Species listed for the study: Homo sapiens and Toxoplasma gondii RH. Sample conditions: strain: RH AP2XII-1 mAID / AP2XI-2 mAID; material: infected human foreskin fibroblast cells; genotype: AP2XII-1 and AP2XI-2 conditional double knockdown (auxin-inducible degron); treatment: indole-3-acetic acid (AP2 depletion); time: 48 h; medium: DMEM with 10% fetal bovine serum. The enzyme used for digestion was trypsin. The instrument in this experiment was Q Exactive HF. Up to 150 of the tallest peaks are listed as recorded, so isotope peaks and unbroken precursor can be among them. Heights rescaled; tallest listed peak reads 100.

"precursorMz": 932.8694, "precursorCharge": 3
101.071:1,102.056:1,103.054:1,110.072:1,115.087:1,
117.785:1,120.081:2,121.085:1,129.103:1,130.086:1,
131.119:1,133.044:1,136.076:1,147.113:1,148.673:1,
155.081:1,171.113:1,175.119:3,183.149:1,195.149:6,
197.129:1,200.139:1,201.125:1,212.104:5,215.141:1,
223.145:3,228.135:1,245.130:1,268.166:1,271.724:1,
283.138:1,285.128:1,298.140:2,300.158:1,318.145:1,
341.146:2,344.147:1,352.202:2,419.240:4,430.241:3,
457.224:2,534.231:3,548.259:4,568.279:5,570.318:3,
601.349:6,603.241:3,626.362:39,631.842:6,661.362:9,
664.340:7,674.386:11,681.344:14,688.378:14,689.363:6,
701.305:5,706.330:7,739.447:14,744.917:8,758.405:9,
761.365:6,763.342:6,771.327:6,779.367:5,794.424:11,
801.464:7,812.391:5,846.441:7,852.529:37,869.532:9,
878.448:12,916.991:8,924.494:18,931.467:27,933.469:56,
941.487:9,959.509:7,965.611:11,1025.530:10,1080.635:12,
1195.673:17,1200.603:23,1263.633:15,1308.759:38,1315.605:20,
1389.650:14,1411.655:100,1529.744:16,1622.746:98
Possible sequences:
- LTHTDLKPENILLLDDILIPVSAPR (0.99)
Modifications: none; Calculated monoisotopic mass: 2795.5797 Da; Precursor error: +2.4 ppm; Cleavages seen: 15 of 24; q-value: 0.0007; Taxon: Toxoplasma gondii; Observed mass: 2795.586 Da; Residues the ladder does not order: L1-T2, T4-D5, K7-I11, P20-V21, S22-P24
Ion assignments:
626.362,y6
1308.759,y12
852.529,y8
1195.673,y11
688.378,b12 2+
739.447,y7
681.344,b6
1080.635,y10
965.611,y9
744.917,b13 2+
801.464,b14 2+
631.842,b11 2+
568.279,b5
175.119,y1
430.241,y4
352.202,b3
341.146,internal PEN
344.147,internal LDD
110.072,imm. H
215.141,b2
197.129,b2-H2O
102.056,imm. E